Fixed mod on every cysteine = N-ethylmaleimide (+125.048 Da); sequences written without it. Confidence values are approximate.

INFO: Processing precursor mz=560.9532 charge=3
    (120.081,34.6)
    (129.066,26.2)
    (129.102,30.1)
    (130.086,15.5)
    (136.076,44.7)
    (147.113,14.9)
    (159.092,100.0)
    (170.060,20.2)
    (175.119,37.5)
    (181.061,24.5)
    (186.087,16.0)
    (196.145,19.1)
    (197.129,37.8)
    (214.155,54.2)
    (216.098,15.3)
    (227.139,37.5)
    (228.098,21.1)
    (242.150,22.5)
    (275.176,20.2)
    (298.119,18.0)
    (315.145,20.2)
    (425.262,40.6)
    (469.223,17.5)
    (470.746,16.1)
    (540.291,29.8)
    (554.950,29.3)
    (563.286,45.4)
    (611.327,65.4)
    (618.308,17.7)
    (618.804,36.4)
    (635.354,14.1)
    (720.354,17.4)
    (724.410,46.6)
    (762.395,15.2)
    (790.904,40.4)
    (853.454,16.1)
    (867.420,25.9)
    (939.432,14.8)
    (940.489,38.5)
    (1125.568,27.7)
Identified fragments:
y1 175.119
y3 425.262
y4 540.291
y5 611.327
y6 724.410
y7 853.454
y8 940.489
y8++ 470.746
y10 1125.568
y10++ 563.286
y12++ 720.354
b2 242.150
y11-H2O++ 618.308
y11-NH3++ 618.804
b8-H2O 939.432
a2 214.155
parent-H2O+++ 554.950
internal QG 186.087
internal QS 216.098
internal WQ 315.145
immonium W 159.092
Suggested sequence: QIWQGQSQ[+0.9840]IADHLR (confidence 99%)
PTMs: deamidation on Q8 | Calculated mass: 1679.8380 Da | Precursor mass error: -0.1 ppm | Bond coverage: 9 of 13 | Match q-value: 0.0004

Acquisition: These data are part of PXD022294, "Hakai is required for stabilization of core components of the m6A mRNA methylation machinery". Sample species: Drosophila melanogaster. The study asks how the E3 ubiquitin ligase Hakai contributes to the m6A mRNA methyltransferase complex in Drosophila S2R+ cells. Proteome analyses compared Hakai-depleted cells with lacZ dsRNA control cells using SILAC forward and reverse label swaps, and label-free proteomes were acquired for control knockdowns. Sample conditions: strain: S2R+; material: cells; genotype: control knockdown (lacZ dsRNA). Digested with trypsin. Acquisition details: instrument Q Exactive Plus, fragmentation HCD.